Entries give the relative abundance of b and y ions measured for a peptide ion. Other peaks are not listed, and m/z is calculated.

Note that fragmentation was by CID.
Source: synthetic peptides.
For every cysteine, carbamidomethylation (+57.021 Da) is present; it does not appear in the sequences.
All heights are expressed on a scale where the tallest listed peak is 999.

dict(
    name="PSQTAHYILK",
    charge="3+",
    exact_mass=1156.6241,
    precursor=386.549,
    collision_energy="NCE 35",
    mz=[130.602, 147.113, 185.092, 260.197, 311.651, 313.151, 337.205, 373.281, 393.182, 414.198, 423.248, 449.725, 485.235, 487.277, 506.267, 530.793, 536.344, 622.294, 673.403, 744.440, 785.358, 845.488, 898.442],
    i=[60, 70, 60, 50, 190, 40, 160, 80, 170, 50, 50, 210, 50, 70, 110, 999, 280, 50, 70, 20, 30, 40, 50],
    annotation=["y2(2+)", "y1", "b2", "y2", "b6(2+)", "b3", "y5(2+)", "y3", "b7(2+)", "b4", "y7(2+)", "b8(2+)", "b5", "y8(2+)", "b9(2+)", "y9(2+)", "y4", "b6", "y5", "y6", "b7", "y7", "b8"]
)

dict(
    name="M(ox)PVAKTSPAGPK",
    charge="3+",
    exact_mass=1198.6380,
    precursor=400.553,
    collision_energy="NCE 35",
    mz=[235.142, 245.095, 278.658, 301.187, 322.675, 329.182, 344.164, 366.191, 372.224, 393.229, 415.201, 428.748, 469.277, 478.282, 478.747, 526.809, 543.296, 556.309, 657.357],
    i=[500, 67, 67, 166, 67, 100, 100, 100, 133, 67, 67, 200, 533, 300, 233, 999, 200, 100, 100],
    annotation=["y5(2+)", "b2", "y6(2+)", "y3", "b6(2+)", "y7(2+)", "b3", "b7(2+)", "y4", "y8(2+)", "b4", "y9(2+)", "y5", "y10(2+)", "b10(2+)", "y11(2+)", "b5", "y6", "y7"]
)

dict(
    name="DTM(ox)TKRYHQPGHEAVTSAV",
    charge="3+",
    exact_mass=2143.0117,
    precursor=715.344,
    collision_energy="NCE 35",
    mz=[377.203, 525.245, 589.275, 593.260, 637.801, 666.312, 676.351, 698.336, 734.841, 799.362, 834.881, 870.432, 884.415, 934.939, 964.476, 967.484, 978.455, 1013.974, 1015.000],
    i=[48, 48, 143, 24, 143, 95, 999, 48, 95, 143, 238, 24, 761, 309, 24, 71, 238, 357, 71],
    annotation=["y4", "b8(2+)", "b9(2+)", "b5", "b10(2+)", "b11(2+)", "y7", "y13(2+)", "b12(2+)", "b13(2+)", "b14(2+)", "y9", "b15(2+)", "b16(2+)", "y17(2+)", "y10", "b17(2+)", "b18(2+)", "y18(2+)"]
)

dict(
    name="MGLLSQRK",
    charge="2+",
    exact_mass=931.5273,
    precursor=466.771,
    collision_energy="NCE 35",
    mz=[147.113, 189.069, 259.656, 302.153, 303.214, 316.198, 372.740, 393.718, 401.251, 415.237, 431.272, 502.269, 518.305, 631.389, 744.473, 786.429, 801.494],
    i=[20, 200, 30, 609, 100, 100, 320, 20, 509, 60, 180, 10, 999, 669, 90, 120, 190],
    annotation=["y1", "b2", "y4(2+)", "b3", "y2", "y5(2+)", "y6(2+)", "b7(2+)", "y7(2+)", "b4", "y3", "b5", "y4", "y5", "y6", "b7", "y7"]
)

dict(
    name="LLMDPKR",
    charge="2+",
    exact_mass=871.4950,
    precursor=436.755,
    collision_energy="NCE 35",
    mz=[175.119, 227.175, 323.671, 358.216, 380.213, 400.267, 473.243, 515.294, 646.334, 698.391, 759.418],
    i=[50, 270, 270, 20, 290, 589, 110, 230, 999, 20, 60],
    annotation=["y1", "b2", "y5(2+)", "b3", "y6(2+)", "y3", "b4", "y4", "y5", "b6", "y6"]
)

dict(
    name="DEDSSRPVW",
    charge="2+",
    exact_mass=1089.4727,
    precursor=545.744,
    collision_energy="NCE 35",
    mz=[205.097, 245.077, 304.166, 360.104, 401.218, 423.709, 443.699, 447.136, 488.230, 534.168, 557.319, 644.352, 690.269, 731.383, 787.322, 846.410, 886.390],
    i=[380, 390, 30, 220, 759, 20, 130, 200, 20, 50, 200, 320, 879, 370, 20, 869, 999],
    annotation=["y1", "b2", "y2", "b3", "y3", "y7(2+)", "b8(2+)", "b4", "y8(2+)", "b5", "y4", "y5", "b6", "y6", "b7", "y7", "b8"]
)

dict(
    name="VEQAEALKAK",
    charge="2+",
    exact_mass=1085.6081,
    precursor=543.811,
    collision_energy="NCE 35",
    mz=[218.150, 229.118, 346.245, 357.177, 365.727, 428.214, 429.756, 435.240, 459.329, 470.759, 494.277, 530.366, 557.257, 628.294, 659.409, 730.446, 741.378, 858.504, 869.473, 940.510, 987.547],
    i=[60, 110, 70, 90, 20, 90, 380, 90, 120, 80, 999, 210, 40, 130, 230, 310, 150, 320, 20, 90, 20],
    annotation=["y2", "b2", "y3", "b3", "y7(2+)", "b4", "y8(2+)", "b8(2+)", "y4", "b9(2+)", "y9(2+)", "y5", "b5", "b6", "y6", "y7", "b7", "y8", "b8", "b9", "y9"]
)

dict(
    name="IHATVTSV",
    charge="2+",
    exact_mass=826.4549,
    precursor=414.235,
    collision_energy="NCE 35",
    mz=[118.086, 205.118, 251.150, 306.166, 312.179, 322.187, 357.693, 405.234, 423.235, 506.282, 522.303, 577.319, 623.351, 710.383],
    i=[40, 639, 40, 400, 20, 60, 30, 599, 40, 40, 460, 30, 999, 929],
    annotation=["y1", "y2", "b2", "y3", "b6(2+)", "b3", "y7(2+)", "y4", "b4", "y5", "b5", "y6", "b6", "b7"]
)